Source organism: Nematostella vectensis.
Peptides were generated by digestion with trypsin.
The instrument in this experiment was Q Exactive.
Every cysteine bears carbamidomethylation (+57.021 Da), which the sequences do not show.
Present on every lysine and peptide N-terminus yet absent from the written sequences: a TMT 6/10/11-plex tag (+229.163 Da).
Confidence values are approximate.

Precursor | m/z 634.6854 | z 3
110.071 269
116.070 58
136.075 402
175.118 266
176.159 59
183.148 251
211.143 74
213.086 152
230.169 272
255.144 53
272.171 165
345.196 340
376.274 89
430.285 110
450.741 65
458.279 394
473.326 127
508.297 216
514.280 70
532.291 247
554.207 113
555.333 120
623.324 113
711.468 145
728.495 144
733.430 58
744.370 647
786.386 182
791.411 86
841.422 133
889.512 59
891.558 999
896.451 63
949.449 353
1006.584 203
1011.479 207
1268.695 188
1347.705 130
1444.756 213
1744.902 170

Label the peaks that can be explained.
Y immonium at 136.075, y1 at 175.118, int. LP-CO at 183.148, int. LP at 211.143, whole tag at 230.169, b1 at 345.196, a2 at 430.285, b2 at 458.279, int. PPEDD at 554.207, b3 at 555.333, y4-NH3 at 711.468, y4 at 728.495, y5 at 891.558, b6 at 896.451, y6 at 1006.584, b7 at 1011.479, y9 at 1347.705, y10 at 1444.756

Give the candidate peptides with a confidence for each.
DLPPEDDYPVKR 99%

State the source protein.
G-protein coupled receptors family 1 profile domain-containing protein (NEMVEDRAFT_v1g244873, A7SFC6), residues 451 to 462.